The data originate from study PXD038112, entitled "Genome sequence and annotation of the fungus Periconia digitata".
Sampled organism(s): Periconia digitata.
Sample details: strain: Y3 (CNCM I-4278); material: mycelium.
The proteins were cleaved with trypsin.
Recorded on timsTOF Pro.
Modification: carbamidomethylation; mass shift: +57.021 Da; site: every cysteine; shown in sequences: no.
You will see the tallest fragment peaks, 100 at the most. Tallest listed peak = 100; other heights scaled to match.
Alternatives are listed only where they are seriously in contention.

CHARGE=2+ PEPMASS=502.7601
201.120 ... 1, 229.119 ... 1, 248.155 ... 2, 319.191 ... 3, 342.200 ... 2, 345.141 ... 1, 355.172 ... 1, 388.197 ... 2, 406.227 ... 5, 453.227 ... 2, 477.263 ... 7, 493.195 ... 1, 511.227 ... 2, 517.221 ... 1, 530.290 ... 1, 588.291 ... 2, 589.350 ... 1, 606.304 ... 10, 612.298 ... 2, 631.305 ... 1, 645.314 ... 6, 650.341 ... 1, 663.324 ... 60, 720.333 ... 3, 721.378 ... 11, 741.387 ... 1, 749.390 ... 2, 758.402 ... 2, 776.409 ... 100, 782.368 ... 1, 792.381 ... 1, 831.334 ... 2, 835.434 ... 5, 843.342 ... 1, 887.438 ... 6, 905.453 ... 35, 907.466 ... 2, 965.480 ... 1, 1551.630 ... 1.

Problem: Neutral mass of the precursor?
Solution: That works out to 1003.506 Da: (m/z − 1.00728) × 2.

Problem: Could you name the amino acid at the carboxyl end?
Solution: K = lysine.

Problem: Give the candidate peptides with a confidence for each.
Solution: VELGEASATK 0.99

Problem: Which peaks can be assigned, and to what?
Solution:
201.12  a2
229.12  b2
342.20  b3
406.23  y4
453.23  y9^2
477.26  y5
588.29  y6-18
606.30  y6
645.31  y7-18
663.32  y7
758.40  y8-18
776.41  y8
887.44  y9-18
905.45  y9

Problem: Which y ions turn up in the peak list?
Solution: y4, y5, y6, y7, y8 and y9.